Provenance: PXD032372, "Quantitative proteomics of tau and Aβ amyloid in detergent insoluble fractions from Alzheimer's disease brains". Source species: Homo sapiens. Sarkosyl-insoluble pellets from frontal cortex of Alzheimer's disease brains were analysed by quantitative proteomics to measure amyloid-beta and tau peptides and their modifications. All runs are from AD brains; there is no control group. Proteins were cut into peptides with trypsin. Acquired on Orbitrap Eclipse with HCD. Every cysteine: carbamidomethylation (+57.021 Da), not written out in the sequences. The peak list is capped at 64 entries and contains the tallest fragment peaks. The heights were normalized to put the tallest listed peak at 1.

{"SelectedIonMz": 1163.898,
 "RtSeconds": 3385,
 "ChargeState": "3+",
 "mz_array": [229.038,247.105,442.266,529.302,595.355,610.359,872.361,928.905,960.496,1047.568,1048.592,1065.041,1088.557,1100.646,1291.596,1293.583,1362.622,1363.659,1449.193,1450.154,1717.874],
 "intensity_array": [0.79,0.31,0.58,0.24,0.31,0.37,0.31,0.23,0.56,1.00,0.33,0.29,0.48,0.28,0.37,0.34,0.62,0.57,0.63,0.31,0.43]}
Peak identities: {"442.266": "y4", "610.359": "y6", "1047.568": "y11", "1717.874": "y19", "872.361": "b8", "1291.596": "b12", "1362.622": "b13"}
Proposed peptide: DSAQGRPCPPPQAPANQPEGASSAAPGSPVPAPPTK
Confidence: 60%
Next best: nothing close